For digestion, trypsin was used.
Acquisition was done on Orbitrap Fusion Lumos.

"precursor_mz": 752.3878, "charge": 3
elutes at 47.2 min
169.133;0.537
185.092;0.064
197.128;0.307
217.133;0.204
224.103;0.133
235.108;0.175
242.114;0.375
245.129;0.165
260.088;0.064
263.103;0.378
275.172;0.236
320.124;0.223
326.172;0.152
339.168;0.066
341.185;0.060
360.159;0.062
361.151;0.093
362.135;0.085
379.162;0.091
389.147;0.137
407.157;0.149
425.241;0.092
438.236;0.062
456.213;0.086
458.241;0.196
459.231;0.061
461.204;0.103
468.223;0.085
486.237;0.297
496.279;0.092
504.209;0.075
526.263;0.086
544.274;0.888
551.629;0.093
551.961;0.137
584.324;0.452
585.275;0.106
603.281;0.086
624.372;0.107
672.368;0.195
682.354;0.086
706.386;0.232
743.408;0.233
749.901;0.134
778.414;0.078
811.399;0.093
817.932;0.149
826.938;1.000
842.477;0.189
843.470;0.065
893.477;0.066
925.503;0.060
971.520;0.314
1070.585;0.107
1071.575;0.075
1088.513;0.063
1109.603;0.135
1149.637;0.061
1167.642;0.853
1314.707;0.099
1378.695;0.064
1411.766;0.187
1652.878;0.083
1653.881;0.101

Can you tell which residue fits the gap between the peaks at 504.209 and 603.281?
Gap of 99.072 observed, consistent with residue mass 99.068 for valine (V).

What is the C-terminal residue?
K, lysine.

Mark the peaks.
y_17++ = 826.938; y_6 = 544.274; y_12 = 1167.642; int(PV-CO) = 169.133; y_12++ = 584.324; b_2 = 263.103; int(GSP) = 242.114; y_10 = 971.520; int(PV) = 197.128; int(PGSPF) = 486.237; y_3 = 275.172; y_8 = 743.408; y_14++ = 706.386; b_3 = 320.124; int(PF-CO) = 217.133; y_7 = 672.368; y_9 = 842.477; y_14 = 1411.766; a_2 = 235.108; int(PF) = 245.129; int(PVE) = 326.172; b_4 = 407.157; y_17-H2O++ = 817.932; b_4-H2O = 389.147; y_15++ = 749.901; int(GSP-H2O) = 224.103; int(PVEVAK) = 624.372; y_11 = 1070.585; b_6-H2O = 585.275; y_17 iso1 = 1653.881; y_13 = 1314.707; int(PVEV) = 425.241; int(PVEVA) = 496.279; a_4 = 379.162; b_6 = 603.281; y_6-H2O = 526.263; y_17 = 1652.878; y_16++ = 778.414; b_5 = 504.209; int(PGSP) = 339.168; int(DGS) = 260.088; int(SP) = 185.092; b_11 = 1088.513; int(PVPGS) = 438.236; y_12-H2O = 1149.637; int(GSPV) = 341.185

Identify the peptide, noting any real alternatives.
FDGSPVPGSPFPVEVAKPGDAGK, 0.99

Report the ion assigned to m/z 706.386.
The ion observed at m/z 706.386 is y_14++. It represents the last 14 residues (PFPVEVAKPGDAGK), charge 2+.

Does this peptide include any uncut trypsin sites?
No missed cleavages.